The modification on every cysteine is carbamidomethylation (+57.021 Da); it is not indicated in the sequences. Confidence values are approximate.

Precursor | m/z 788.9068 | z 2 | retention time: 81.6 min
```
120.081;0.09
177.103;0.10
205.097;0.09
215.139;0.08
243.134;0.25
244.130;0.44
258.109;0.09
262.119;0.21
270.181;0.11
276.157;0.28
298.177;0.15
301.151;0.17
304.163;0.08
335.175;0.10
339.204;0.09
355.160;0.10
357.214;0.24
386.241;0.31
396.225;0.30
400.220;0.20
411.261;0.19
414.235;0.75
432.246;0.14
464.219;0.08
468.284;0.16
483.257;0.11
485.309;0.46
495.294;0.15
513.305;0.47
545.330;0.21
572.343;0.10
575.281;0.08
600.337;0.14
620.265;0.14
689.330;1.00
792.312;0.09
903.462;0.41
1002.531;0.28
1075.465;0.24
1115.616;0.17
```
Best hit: GFGAELVLTPGAEGMK
How sure: 0.99
Mods: none | Formula: C70H113N17O22S | Calculated monoisotopic mass: 1575.7967 Da | Matched intensity: 34% | Backbone bonds with an ion: 8 of 15 | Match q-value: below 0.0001 | Residues the ladder does not order: G1-F2, A4-E5, L8-T9, P10-A12, G14-K16
Fragment matches:
* 120.081 = F immonium
* 177.103 = a2
* 205.097 = b2
* 258.109 = GAE internal
* 262.119 = b3
* 335.175 = y3
* 355.160 = PGAE internal
* 411.261 = VLTP internal
* 464.219 = y4
* 575.281 = b6
* 689.330 = y7
* 903.462 = y9
* 1002.531 = y10
* 1115.616 = y11

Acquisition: Source species: Moorella thermoacetica ATCC 39073. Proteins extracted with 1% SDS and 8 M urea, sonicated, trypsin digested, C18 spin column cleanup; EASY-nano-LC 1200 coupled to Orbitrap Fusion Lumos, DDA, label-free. The sample: strain: ATCC 39073. The peptides result from digestion with trypsin. The instrument in this experiment was Orbitrap Fusion Lumos; ions were fragmented by HCD.